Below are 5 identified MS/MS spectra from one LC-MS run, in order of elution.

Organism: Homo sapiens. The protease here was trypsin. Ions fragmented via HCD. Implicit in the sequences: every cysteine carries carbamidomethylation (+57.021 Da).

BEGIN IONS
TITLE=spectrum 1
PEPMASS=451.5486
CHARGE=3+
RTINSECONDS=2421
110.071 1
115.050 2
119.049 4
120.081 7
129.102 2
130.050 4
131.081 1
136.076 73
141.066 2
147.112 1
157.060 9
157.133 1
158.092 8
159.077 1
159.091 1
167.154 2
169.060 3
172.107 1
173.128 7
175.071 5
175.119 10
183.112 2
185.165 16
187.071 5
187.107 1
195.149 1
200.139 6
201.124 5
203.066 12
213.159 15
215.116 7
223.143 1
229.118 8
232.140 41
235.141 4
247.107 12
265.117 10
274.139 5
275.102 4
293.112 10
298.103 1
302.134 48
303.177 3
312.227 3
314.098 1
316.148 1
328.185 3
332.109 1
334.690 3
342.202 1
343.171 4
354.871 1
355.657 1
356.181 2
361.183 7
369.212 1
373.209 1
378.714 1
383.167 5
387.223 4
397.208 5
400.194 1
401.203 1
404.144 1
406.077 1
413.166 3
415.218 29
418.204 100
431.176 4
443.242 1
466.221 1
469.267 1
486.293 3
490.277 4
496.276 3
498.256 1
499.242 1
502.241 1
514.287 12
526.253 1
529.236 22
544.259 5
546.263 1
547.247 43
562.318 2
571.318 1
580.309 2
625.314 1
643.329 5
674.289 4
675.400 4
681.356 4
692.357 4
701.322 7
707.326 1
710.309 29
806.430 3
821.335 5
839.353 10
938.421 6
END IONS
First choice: SDVLVEYQ[Deamidated]GEGR 0.99
Modified residues: deamidation on Q8
Theoretical neutral mass: 1351.6256 Da
Residues whose order the peaks leave open: S1-D2
Labelled peaks:
136.076: imm(Y)
158.092: y1-NH3
159.077: Q[Deamidated]G-CO internal
175.071: a2
175.119: y1
185.165: VL-CO internal
187.071: Q[Deamidated]G internal
201.124: VE-CO internal
203.066: b2
213.159: VL internal
215.116: y2-NH3
229.118: VE internal
232.140: y2
265.117: EY-CO internal
274.139: a3
275.102: EY-H2O internal
293.112: EY internal
302.134: b3
312.227: VLV internal
328.185: DVL internal
342.202: LVE internal
343.171: y3-H2O
355.657: y6^2
361.183: y3
387.223: a4
397.208: b4-H2O
400.194: y4-H2O
415.218: b4
418.204: y4
486.293: a5
496.276: b5-H2O
514.287: b5
526.253: y9^2
529.236: y5-H2O
547.247: y5
625.314: b6-H2O
643.329: b6
710.309: y6
821.335: y7-H2O
839.353: y7
938.421: y8

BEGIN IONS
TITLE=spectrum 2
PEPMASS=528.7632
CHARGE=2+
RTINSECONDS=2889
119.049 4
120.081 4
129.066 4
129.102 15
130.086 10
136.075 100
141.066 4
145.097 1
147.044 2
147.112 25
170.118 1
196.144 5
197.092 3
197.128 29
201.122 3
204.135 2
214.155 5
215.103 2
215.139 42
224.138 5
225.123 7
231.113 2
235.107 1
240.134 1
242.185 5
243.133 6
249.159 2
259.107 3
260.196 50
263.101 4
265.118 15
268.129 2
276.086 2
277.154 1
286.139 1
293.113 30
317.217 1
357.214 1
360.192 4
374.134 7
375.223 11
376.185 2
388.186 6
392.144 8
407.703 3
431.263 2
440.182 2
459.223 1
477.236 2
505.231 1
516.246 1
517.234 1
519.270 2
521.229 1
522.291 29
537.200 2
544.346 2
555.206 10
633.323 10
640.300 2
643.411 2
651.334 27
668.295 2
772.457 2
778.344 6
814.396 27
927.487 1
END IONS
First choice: Q[Deamidated]LYEFDIK 0.85; else QLYEFDIK selected as M+1 0.15
A deamidated peptide is hard to tell from a heavier isotope of the unmodified one.
Modified residues: deamidation on Q1
Theoretical neutral mass: 1055.5175 Da
Residues whose order the peaks leave open: none
Labelled peaks (first sequence):
120.081: imm(F)
129.102: y1-H2O
130.086: y1-NH3
136.075: imm(Y)
147.112: y1
215.139: a2
225.123: b2-H2O
235.107: FD-CO internal
242.185: y2-H2O
243.133: b2
249.159: LY-CO internal
260.196: y2
263.101: FD internal
265.118: YE-CO internal
277.154: LY internal
293.113: YE internal
357.214: y3-H2O
374.134: EFD-H2O internal
375.223: y3
376.185: FDI internal
388.186: b3-H2O
392.144: EFD internal
407.703: y6^2
440.182: YEF internal
505.231: EFDI internal
522.291: y4
555.206: YEFD internal
633.323: y5-H2O
651.334: y5
814.396: y6
927.487: y7

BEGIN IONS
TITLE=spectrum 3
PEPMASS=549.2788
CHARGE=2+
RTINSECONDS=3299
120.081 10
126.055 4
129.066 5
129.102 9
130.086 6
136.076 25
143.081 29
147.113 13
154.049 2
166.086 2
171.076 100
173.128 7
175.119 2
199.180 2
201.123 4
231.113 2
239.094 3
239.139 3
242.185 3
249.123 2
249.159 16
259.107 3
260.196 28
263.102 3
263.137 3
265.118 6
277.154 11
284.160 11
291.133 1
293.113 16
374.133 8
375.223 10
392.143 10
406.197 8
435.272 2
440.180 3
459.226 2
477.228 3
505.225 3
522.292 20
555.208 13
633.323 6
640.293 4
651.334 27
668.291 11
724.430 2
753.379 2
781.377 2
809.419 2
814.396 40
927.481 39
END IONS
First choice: [Acetyl]-QLYEFDIK 0.99
Modified residues: acetylation on the N-terminus
Theoretical neutral mass: 1096.5441 Da
Residues whose order the peaks leave open: none
Labelled peaks:
120.081: imm(F)
129.102: y1-H2O
130.086: y1-NH3
136.076: imm(Y)
143.081: a1
147.113: y1
171.076: b1
242.185: y2-H2O
249.159: LY-CO internal
260.196: y2
263.102: FD internal
265.118: YE-CO internal
277.154: LY internal
284.160: b2
293.113: YE internal
374.133: EFD-H2O internal
375.223: y3
392.143: EFD internal
406.197: LYE internal
440.180: YEF internal
505.225: EFDI internal
522.292: y4
555.208: YEFD internal
633.323: y5-H2O
651.334: y5
814.396: y6
927.481: y7

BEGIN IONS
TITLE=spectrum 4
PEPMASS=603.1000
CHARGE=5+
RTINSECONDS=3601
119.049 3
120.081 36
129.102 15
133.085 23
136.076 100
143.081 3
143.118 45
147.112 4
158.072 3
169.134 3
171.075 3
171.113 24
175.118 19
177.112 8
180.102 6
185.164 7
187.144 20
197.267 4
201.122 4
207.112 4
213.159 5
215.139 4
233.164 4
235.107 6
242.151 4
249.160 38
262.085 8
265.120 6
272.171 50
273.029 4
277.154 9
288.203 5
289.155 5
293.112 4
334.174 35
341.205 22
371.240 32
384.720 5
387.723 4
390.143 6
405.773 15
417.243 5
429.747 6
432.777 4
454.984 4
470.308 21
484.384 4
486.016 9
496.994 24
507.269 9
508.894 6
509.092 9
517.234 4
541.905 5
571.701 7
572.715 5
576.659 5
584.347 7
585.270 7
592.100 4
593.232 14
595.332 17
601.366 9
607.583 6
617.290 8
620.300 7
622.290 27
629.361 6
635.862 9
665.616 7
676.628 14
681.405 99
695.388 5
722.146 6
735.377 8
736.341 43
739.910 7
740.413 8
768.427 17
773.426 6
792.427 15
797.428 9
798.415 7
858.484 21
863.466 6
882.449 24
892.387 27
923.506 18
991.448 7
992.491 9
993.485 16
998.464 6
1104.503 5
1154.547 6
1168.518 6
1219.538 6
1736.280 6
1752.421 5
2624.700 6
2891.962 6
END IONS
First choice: AVYLGELPHDQDVVEYIM[Oxidation]NQPNVVPR 0.90
Modified residues: oxidation on M18
Theoretical neutral mass: 3010.4859 Da
Residues whose order the peaks leave open: A1-V2, L4-M18, N19-Q20
Labelled peaks:
136.076: imm(Y)
143.118: a2
171.113: b2
175.118: y1
272.171: y2
334.174: b3
341.205: y6^2
371.240: y3
390.143: M[Oxidation]NQ internal
470.308: y4
584.347: y5
593.232: PHDQD internal
681.405: y6
792.427: y7-NH3
923.506: y8

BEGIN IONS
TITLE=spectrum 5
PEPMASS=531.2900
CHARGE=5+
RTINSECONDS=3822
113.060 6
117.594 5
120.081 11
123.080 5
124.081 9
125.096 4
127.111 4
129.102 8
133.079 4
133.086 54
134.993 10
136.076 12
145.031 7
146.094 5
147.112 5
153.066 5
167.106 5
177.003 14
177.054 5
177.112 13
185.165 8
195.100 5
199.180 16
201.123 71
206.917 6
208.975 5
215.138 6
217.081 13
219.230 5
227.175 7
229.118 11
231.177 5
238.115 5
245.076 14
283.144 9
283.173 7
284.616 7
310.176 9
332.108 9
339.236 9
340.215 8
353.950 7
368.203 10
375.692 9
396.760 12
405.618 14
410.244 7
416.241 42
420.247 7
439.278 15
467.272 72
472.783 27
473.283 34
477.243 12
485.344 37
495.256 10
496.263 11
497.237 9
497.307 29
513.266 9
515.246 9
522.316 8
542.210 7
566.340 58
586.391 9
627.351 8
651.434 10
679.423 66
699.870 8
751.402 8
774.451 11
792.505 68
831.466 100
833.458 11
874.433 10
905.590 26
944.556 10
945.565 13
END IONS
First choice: RPNVVLLLTDDQ[Deamidated]DEVLGGMTPLKK 0.90; else RPNVVLLLTDDQDEVLGGMTPLKK selected as M+1 0.05
A deamidated peptide is hard to tell from a heavier isotope of the unmodified one.
Modified residues: deamidation on Q12
Theoretical neutral mass: 2651.4204 Da
Residues whose order the peaks leave open: R1-N3, T9-E14, G18-M19, P21-K23
Labelled peaks (first sequence):
129.102: y1-H2O
147.112: y1
199.180: LL-CO internal
201.123: EV-CO internal
215.138: LT internal
217.081: TD internal
227.175: LL internal
229.118: EV internal
245.076: DQ[Deamidated] internal
332.108: TDD internal
339.236: PLK internal
340.215: b6^2
368.203: b3
396.760: b7^2
416.241: y8^2
439.278: a4
467.272: b4
472.783: y9^2
485.344: y4
522.316: y10^2
566.340: b5
586.391: y5
679.423: b6
699.870: y13-H2O^2
774.451: y7
792.505: b7
905.590: b8
944.556: y9